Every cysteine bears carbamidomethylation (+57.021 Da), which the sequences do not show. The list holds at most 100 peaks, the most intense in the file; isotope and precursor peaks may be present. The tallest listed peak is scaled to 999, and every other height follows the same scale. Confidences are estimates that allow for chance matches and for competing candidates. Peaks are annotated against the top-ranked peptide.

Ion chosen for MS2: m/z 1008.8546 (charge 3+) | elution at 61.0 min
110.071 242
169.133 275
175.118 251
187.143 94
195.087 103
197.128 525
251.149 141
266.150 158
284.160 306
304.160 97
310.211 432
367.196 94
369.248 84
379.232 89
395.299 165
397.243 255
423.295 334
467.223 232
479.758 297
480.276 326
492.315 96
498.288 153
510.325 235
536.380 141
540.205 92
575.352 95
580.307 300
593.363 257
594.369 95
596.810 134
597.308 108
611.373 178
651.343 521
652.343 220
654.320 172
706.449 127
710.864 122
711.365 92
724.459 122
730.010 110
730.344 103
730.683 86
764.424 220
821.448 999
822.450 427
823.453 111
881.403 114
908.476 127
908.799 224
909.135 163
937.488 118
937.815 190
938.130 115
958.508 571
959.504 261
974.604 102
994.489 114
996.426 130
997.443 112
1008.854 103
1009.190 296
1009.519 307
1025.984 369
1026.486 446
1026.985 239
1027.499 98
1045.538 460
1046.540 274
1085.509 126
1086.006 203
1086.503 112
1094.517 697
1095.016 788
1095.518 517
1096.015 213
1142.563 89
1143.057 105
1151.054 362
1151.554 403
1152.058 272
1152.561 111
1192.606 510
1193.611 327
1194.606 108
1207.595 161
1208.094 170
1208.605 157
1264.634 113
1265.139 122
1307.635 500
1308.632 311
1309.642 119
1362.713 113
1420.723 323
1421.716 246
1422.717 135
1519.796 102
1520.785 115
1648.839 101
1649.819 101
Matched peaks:
mz,ion
110.071,Imm-H
175.118,y1
187.143,a2
195.087,internal-HG
197.128,b2-H2O
251.149,internal-IH
284.160,b3-H2O
304.160,y2
310.211,internal-PVL
397.243,internal-SPVL
423.295,internal-PVLI
467.223,y3
479.758,y8^2
480.276,b5-H2O
498.288,b5
536.380,internal-PVLII
580.307,y4
593.363,b6-H2O
594.369,b6-H2O isotope
596.810,y10^2
597.308,y10^2 isotope
611.373,b6
651.343,y5
652.343,y5 isotope
654.320,y11^2
706.449,b7-H2O
710.864,y12^2
711.365,y12^2 isotope
724.459,b7
764.424,y6
821.448,y7
822.450,y7 isotope
823.453,y7 2nd isotope
908.476,y24^3
958.508,y8
959.504,y8 isotope
974.604,b9
1008.854,parent^3
1009.190,parent^3 isotope
1009.519,parent^3 2nd isotope
1025.984,y18^2
1026.486,y18^2 isotope
1026.985,y18^2 2nd isotope
1045.538,y9
1046.540,y9 isotope
1085.509,y19-H2O^2
1086.006,y19-NH3^2
1086.503,y19-NH3^2 isotope
1094.517,y19^2
1095.016,y19^2 isotope
1095.518,y19^2 2nd isotope
1096.015,y19^2 3rd isotope
1151.054,y20^2
1151.554,y20^2 isotope
1152.058,y20^2 2nd isotope
1152.561,y20^2 3rd isotope
1192.606,y10
1193.611,y10 isotope
1194.606,y10 2nd isotope
1207.595,y21^2
1208.094,y21^2 isotope
1208.605,y21^2 2nd isotope
1307.635,y11
1308.632,y11 isotope
1309.642,y11 2nd isotope
1420.723,y12
1421.716,y12 isotope
1422.717,y12 2nd isotope
1519.796,y13
1648.839,y14
Ranked matches:
- ITSPVLIIHGTEDEVIDFSHGLALYER (confident)
Theoretical neutral mass: 3023.5604 Da | Cleavages seen: 20 of 26 | Protein match: Alpha/beta hydrolase domain-containing protein 17A (ABHD17A, Q96GS6) | Protein positions: 243-269 | Order not shown by the fragments: I1-S3, P4-V5, G10-D13

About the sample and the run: The sample was prepared from Homo sapiens. The proteins had been digested by trypsin. Fragment ions were generated by HCD.